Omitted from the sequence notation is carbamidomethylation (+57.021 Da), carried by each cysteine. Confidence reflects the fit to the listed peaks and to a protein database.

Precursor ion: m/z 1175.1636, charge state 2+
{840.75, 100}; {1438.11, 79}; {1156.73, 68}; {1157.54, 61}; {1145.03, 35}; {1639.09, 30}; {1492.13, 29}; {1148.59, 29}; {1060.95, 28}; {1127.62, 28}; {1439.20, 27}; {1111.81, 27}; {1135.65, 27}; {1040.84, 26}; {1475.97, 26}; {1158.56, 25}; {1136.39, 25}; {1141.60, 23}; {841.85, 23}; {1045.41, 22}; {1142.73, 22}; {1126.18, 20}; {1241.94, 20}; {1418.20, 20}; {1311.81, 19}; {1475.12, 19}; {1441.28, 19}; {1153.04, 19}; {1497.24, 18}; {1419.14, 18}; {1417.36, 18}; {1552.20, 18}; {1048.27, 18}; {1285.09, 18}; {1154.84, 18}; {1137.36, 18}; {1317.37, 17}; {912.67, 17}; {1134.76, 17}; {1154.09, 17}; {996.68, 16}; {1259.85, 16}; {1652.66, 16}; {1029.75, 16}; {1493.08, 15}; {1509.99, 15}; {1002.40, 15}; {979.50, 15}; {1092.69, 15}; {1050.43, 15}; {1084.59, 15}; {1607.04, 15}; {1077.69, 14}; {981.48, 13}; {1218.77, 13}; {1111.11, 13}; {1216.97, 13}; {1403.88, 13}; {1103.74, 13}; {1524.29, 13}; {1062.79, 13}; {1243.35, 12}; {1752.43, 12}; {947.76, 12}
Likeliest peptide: AWINIISNPVNSTVPIAAEVLK
Confidence: strong, 90%
Mods: none
Molecular formula: C108H177N27O31
Monoisotopic mass: 2348.3104 Da
Mass error: +1.0 ppm
Share of listed intensity explained: 26%
Bond coverage: 7 of 21
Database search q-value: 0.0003
Neutral mass: 2348.313 Da
Peak labels:
{840.75, 100} [y8]; {1438.11, 79} [y14]; {1156.73, 68} [unassigned]; {1157.54, 61} [unassigned]; {1145.03, 35} [unassigned]; {1639.09, 30} [y16]; {1492.13, 29} [unassigned]; {1148.59, 29} [unassigned]; {1060.95, 28} [unassigned]; {1127.62, 28} [unassigned]; {1439.20, 27} [y14+i]; {1111.81, 27} [unassigned]; {1135.65, 27} [unassigned]; {1040.84, 26} [y10]; {1475.97, 26} [unassigned]; {1158.56, 25} [unassigned]; {1136.39, 25} [unassigned]; {1141.60, 23} [unassigned]; {841.85, 23} [y8+i]; {1045.41, 22} [unassigned]; {1142.73, 22} [unassigned]; {1126.18, 20} [unassigned]; {1241.94, 20} [y12]; {1418.20, 20} [unassigned]; {1311.81, 19} [unassigned]; {1475.12, 19} [unassigned]; {1441.28, 19} [unassigned]; {1153.04, 19} [unassigned]; {1497.24, 18} [unassigned]; {1419.14, 18} [unassigned]; {1417.36, 18} [unassigned]; {1552.20, 18} [y15]; {1048.27, 18} [unassigned]; {1285.09, 18} [unassigned]; {1154.84, 18} [unassigned]; {1137.36, 18} [unassigned]; {1317.37, 17} [unassigned]; {912.67, 17} [b8]; {1134.76, 17} [unassigned]; {1154.09, 17} [unassigned]; {996.68, 16} [unassigned]; {1259.85, 16} [unassigned]; {1652.66, 16} [unassigned]; {1029.75, 16} [unassigned]; {1493.08, 15} [unassigned]; {1509.99, 15} [b14]; {1002.40, 15} [unassigned]; {979.50, 15} [unassigned]; {1092.69, 15} [unassigned]; {1050.43, 15} [unassigned]; {1084.59, 15} [unassigned]; {1607.04, 15} [b15]; {1077.69, 14} [unassigned]; {981.48, 13} [unassigned]; {1218.77, 13} [unassigned]; {1111.11, 13} [unassigned]; {1216.97, 13} [unassigned]; {1403.88, 13} [unassigned]; {1103.74, 13} [unassigned]; {1524.29, 13} [unassigned]; {1062.79, 13} [unassigned]; {1243.35, 12} [unassigned]; {1752.43, 12} [unassigned]; {947.76, 12} [unassigned]

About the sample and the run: Source species: Selaginella moellendorffii. Recorded for this sample: run type: fraction series; material: green tissue; extract: native protein extract, size exclusion chromatography; fraction: SEC fraction 30. Proteolytic enzyme: trypsin. Acquired on Orbitrap Fusion Lumos. Fragment tolerance: 0.5 m/z.